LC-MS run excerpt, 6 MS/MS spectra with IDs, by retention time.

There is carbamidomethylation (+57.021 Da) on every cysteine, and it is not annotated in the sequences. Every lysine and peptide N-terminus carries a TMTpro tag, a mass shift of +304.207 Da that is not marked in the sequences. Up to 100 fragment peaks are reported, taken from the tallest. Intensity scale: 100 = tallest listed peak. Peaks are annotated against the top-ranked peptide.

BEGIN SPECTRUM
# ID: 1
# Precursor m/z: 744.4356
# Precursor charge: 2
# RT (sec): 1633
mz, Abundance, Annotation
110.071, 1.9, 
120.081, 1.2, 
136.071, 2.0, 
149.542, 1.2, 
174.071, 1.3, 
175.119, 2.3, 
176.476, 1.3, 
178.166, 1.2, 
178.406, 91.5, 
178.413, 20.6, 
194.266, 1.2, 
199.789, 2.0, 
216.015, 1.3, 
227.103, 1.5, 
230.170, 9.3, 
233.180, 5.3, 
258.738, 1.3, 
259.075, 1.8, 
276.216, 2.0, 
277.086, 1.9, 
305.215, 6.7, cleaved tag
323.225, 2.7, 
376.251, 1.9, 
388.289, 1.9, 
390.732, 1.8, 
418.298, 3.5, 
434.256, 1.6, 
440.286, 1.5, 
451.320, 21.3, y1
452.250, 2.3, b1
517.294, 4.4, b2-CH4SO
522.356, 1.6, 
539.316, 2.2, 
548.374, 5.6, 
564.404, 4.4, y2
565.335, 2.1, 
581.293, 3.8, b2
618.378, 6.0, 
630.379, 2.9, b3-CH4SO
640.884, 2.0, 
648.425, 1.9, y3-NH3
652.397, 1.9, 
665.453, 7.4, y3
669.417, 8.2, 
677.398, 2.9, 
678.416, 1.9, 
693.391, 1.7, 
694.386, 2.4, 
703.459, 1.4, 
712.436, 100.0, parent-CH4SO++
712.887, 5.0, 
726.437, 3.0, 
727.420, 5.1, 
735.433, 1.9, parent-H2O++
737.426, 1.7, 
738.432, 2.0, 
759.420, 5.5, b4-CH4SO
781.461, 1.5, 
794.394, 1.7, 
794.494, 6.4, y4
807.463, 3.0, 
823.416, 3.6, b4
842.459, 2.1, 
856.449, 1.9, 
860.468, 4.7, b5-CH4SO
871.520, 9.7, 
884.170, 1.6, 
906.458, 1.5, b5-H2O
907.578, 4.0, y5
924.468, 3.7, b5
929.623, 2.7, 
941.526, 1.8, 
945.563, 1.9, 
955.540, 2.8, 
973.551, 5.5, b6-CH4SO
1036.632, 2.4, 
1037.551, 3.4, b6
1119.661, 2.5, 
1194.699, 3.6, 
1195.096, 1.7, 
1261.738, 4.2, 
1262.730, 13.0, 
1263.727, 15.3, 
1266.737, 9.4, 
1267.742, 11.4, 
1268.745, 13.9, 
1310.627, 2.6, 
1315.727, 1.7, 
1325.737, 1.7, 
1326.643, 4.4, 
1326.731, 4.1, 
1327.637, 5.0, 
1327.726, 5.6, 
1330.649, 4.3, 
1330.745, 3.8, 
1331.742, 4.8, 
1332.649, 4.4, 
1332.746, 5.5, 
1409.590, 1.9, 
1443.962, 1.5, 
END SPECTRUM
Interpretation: M(ox)ELETIK
Confidence: 90%
PTMs: oxidation on M1; Calculated mass: 1486.8562 Da; Intensity explained: 34%; Neutral mass: 1486.857 Da

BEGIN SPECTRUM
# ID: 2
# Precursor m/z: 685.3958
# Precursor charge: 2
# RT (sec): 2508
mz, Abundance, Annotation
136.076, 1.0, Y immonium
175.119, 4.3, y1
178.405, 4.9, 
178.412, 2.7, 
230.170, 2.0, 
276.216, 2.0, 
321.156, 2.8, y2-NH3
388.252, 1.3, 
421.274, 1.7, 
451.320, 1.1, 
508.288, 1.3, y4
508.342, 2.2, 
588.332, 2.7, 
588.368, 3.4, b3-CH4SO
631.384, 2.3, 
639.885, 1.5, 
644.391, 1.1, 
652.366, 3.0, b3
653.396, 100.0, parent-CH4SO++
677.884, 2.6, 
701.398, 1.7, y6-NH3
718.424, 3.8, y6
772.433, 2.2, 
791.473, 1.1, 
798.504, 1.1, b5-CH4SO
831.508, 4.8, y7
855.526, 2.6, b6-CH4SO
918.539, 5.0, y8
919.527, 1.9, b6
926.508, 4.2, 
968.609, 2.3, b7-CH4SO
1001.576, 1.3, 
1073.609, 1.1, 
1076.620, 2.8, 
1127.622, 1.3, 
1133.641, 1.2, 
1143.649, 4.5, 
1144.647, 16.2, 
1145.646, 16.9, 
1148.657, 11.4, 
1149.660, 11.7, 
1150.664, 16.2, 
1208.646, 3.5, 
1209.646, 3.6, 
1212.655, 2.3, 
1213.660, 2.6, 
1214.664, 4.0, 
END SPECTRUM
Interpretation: M(ox)SLPIGIYR
Confidence: 90%
PTMs: oxidation on M1; Calculated mass: 1368.7760 Da; Intensity explained: 51%; Neutral mass: 1368.777 Da

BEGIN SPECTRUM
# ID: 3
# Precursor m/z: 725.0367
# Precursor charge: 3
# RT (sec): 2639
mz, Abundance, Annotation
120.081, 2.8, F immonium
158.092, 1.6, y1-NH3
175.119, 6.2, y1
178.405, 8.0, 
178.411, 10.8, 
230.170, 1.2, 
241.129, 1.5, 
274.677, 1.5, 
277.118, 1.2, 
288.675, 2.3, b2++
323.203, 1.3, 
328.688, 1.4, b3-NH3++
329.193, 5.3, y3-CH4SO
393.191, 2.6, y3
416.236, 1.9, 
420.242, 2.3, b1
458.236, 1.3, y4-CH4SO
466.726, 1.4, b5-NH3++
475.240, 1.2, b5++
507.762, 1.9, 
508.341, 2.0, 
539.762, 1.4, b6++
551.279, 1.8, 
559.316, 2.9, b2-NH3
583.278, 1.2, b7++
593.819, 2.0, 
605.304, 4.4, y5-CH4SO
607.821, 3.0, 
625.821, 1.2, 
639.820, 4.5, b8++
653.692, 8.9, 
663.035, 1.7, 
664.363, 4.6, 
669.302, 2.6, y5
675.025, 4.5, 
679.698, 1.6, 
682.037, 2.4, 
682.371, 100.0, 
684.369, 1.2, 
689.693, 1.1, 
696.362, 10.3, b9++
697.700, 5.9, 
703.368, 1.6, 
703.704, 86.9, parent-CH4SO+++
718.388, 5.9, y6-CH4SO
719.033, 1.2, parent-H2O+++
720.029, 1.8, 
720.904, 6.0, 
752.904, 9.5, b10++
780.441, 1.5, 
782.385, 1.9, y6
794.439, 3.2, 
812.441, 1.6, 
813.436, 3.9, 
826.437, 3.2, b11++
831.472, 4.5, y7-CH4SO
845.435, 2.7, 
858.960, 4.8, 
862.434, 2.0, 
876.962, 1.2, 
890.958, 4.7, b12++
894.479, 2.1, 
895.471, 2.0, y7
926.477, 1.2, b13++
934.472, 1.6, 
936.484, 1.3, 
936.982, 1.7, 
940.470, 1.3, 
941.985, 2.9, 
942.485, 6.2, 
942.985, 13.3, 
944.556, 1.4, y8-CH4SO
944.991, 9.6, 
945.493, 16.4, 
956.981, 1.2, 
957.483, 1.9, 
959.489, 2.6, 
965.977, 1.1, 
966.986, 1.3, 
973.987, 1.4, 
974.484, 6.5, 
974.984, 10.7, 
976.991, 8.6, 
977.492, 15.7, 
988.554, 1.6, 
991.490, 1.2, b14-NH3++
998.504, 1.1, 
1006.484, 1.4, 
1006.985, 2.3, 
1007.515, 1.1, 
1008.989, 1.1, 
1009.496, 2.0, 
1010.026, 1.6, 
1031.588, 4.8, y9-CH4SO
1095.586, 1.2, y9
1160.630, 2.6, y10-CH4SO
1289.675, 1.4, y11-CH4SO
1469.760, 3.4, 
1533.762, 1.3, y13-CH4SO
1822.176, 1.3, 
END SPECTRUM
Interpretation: DRPM(ox)EESLLLFEAM(ox)R
Confidence: 90%
PTMs: oxidation on M4 and oxidation on M14; Calculated mass: 2172.0880 Da; Intensity explained: 37%; Neutral mass: 2172.088 Da

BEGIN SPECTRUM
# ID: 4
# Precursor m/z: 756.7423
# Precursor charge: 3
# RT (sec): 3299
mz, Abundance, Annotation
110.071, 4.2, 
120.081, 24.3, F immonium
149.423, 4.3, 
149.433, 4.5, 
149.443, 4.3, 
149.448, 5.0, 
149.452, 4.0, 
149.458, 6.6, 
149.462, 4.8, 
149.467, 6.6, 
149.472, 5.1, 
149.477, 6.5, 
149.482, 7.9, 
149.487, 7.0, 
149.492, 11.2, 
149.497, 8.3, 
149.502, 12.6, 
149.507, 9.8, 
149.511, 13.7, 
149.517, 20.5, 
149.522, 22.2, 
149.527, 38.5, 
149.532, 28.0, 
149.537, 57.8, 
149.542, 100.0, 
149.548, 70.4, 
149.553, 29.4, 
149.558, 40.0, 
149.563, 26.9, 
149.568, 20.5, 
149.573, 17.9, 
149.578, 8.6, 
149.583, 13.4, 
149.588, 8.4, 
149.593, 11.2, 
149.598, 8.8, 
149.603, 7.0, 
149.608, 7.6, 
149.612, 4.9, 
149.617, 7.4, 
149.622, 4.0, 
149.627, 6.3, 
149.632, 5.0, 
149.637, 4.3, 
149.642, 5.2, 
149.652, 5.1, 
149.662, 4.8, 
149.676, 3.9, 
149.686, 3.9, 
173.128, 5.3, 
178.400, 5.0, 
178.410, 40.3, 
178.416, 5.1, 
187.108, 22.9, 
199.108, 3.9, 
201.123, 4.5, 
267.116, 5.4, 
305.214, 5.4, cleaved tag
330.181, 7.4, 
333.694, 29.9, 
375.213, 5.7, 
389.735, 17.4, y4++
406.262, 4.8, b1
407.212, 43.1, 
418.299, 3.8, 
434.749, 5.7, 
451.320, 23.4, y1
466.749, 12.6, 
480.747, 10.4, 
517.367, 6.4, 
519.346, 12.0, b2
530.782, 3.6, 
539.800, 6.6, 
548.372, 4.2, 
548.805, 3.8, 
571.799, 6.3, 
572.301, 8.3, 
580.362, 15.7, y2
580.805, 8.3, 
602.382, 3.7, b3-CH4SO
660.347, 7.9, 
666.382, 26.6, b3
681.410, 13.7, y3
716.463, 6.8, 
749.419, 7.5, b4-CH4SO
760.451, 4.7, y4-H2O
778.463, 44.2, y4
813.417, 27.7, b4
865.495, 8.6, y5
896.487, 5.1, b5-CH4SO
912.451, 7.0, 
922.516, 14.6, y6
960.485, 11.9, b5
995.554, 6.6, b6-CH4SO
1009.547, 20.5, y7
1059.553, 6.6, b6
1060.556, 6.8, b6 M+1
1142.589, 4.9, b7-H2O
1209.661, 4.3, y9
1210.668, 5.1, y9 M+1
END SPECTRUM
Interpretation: TLM(ox)M(ox)FVTVSGSPTEK
Confidence: 99%
PTMs: oxidation on M3 and oxidation on M4; Calculated mass: 2267.2038 Da; Intensity explained: 25%; Neutral mass: 2267.205 Da

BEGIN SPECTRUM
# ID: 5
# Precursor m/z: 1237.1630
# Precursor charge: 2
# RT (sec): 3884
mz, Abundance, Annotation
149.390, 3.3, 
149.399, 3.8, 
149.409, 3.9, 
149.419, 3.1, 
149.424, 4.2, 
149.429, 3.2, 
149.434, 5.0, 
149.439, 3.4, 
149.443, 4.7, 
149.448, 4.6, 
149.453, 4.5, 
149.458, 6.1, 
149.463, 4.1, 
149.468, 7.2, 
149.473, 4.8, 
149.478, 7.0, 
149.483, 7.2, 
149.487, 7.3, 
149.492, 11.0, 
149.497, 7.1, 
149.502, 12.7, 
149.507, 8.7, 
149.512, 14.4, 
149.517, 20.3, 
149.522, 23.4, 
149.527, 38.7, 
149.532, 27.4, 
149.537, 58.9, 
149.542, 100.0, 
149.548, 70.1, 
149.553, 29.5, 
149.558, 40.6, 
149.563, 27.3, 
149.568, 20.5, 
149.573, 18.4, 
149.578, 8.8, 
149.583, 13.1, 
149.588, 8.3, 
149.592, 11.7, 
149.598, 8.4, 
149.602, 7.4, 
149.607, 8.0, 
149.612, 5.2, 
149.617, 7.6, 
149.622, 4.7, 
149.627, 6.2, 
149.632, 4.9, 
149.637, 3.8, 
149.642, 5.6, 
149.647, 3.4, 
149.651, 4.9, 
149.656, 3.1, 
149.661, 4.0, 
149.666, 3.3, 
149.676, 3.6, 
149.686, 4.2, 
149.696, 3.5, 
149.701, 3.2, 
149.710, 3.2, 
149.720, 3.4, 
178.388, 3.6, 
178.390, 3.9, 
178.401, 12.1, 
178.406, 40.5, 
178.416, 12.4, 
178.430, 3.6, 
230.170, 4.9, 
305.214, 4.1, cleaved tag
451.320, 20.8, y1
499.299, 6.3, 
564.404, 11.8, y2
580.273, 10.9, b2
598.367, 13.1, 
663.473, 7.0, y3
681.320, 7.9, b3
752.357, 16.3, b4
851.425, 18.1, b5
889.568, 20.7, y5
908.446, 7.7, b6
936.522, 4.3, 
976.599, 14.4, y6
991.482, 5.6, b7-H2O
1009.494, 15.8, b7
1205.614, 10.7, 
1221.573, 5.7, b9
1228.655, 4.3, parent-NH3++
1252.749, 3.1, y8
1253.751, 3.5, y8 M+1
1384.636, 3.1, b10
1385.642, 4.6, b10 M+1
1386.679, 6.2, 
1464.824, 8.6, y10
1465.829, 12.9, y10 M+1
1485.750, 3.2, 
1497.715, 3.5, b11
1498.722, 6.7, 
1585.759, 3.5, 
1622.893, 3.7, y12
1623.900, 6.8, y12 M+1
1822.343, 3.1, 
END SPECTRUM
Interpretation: CDTAVGTPDYISPEVLK
Confidence: 99%
PTMs: only the fixed ones; Calculated mass: 2472.3067 Da; Intensity explained: 20%; Neutral mass: 2472.311 Da

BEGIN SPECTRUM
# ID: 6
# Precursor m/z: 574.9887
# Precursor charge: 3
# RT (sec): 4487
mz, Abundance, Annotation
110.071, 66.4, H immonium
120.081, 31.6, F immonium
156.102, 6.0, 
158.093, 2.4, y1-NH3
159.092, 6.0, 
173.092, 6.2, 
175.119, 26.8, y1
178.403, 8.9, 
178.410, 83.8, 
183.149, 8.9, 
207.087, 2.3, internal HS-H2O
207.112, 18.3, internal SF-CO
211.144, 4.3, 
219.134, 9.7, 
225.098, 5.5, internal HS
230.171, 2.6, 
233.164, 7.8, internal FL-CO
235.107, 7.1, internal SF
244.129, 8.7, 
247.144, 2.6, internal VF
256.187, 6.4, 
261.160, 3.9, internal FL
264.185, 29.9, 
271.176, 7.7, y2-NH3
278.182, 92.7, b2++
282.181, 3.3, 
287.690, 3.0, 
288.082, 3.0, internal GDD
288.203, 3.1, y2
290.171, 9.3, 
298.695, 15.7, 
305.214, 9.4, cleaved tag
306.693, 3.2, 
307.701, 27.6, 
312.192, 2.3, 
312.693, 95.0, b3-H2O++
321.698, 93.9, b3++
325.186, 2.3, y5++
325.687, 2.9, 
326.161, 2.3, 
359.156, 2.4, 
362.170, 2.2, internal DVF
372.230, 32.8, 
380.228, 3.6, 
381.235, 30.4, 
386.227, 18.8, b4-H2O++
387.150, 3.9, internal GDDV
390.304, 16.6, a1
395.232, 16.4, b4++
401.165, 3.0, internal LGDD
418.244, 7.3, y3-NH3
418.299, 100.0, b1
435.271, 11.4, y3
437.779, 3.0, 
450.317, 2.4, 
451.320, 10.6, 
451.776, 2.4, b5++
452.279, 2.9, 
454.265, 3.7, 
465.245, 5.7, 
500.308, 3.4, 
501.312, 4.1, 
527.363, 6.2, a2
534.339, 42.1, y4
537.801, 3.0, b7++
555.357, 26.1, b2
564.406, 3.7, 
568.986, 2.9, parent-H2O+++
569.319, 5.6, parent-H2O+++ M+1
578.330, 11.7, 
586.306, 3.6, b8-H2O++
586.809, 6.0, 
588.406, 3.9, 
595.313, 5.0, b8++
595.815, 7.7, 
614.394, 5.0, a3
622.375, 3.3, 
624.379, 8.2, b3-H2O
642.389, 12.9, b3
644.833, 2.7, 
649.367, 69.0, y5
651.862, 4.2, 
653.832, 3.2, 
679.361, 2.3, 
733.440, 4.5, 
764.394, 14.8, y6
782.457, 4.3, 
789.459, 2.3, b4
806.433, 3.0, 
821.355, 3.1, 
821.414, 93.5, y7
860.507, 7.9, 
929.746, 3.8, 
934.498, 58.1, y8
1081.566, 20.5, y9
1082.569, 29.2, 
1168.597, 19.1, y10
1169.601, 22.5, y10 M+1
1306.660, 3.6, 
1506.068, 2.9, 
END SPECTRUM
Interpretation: LHSFLGDDVFLR
Confidence: 99%
PTMs: only the fixed ones; Calculated mass: 1721.9425 Da; Intensity explained: 70%; Neutral mass: 1721.944 Da

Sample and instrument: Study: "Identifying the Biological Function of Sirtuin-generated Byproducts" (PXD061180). The sample material stems from Homo sapiens. The proteins were cleaved with trypsin. Fragmentation was carried out by HCD, with Orbitrap Fusion Lumos as the instrument.